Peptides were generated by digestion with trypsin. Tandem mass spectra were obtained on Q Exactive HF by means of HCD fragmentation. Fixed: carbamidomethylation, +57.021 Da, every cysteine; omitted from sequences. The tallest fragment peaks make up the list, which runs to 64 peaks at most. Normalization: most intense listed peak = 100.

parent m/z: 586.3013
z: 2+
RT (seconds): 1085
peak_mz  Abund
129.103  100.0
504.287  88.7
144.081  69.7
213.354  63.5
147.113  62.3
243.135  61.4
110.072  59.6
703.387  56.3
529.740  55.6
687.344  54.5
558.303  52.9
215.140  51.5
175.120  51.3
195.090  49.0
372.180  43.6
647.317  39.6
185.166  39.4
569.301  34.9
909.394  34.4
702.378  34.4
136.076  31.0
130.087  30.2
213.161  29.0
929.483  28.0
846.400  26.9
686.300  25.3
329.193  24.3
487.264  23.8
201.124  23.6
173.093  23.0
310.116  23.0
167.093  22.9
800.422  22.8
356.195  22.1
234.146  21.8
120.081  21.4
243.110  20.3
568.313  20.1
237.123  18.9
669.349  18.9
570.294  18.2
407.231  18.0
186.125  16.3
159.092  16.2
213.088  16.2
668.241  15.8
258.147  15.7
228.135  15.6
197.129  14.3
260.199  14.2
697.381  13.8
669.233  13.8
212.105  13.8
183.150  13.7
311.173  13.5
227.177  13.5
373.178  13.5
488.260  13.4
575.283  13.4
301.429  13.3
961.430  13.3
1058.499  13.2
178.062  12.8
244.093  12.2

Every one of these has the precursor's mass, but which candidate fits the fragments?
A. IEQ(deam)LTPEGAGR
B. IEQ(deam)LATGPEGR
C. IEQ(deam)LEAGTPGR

Chosen: C (IEQ(deam)LEAGTPGR). Looking at matched b and y ions, we get 7 for A, 7 for B and 10 for C.

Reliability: secure
Interpreted peaks:
m/z 175.120: y1
m/z 215.140: a2
m/z 243.135: b2
m/z 329.193: y3
m/z 372.180: b3
m/z 487.264: y5
m/z 558.303: y6
m/z 687.344: y7
m/z 800.422: y8
m/z 929.483: y9
m/z 1058.499: y10